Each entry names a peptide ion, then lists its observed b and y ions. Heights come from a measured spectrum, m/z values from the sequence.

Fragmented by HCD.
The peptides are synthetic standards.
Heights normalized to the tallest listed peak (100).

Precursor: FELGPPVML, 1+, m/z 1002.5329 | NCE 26
```text
277.118:2 b2
447.224:2 b4
459.264:5 y4
544.277:5 b5
556.316:100 y5
613.338:28 y6
641.329:3 b6
726.422:18 y7
740.398:29 b7
871.438:21 b8
```

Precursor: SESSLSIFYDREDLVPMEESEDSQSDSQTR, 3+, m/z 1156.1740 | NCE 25
```text
175.119:6 y1
217.082:12 b2
276.167:5 y2
304.114:7 b3
404.225:5 y3
491.257:23 y4
504.230:7 b5
606.284:7 y5
693.316:24 y6
765.341:12 b13 2+
821.375:10 y7
821.883:7 b14 2+
851.415:4 b8
863.347:100 y15 2+
908.407:26 y8
912.881:6 y16 2+
1023.434:20 y9
1152.476:9 y10
1169.509:6 y20 2+
1227.022:5 y21 2+
1239.508:27 y11
1308.554:5 y22 2+
1368.551:12 y12
1382.088:7 y23 2+
1497.594:11 y13
1529.675:7 b13
1642.760:12 b14
1725.687:43 y15
1741.828:52 b15
```

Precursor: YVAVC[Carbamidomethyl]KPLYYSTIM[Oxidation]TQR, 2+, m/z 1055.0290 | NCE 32
```text
175.119:9 y1
263.139:65 b2
303.178:4 y2
334.176:100 b3
404.225:6 y3
433.245:19 b4
551.261:4 y4
593.275:9 b5
664.345:2 y5
694.848:3 y11 2+
721.370:5 b6
758.895:9 y12 2+
765.392:3 y6
818.423:2 b7
838.910:5 y13 2+
852.424:13 y7
853.420:3 b14 2+
888.445:3 y14 2+
923.963:6 y15 2+
931.507:3 b8
1015.488:18 y8
1094.570:2 b9
1178.551:12 y9
1257.634:2 b10
1291.635:6 y10
1344.666:3 b11
1388.688:94 y11
1516.783:9 y12
1676.813:10 y13
1775.882:2 y14
```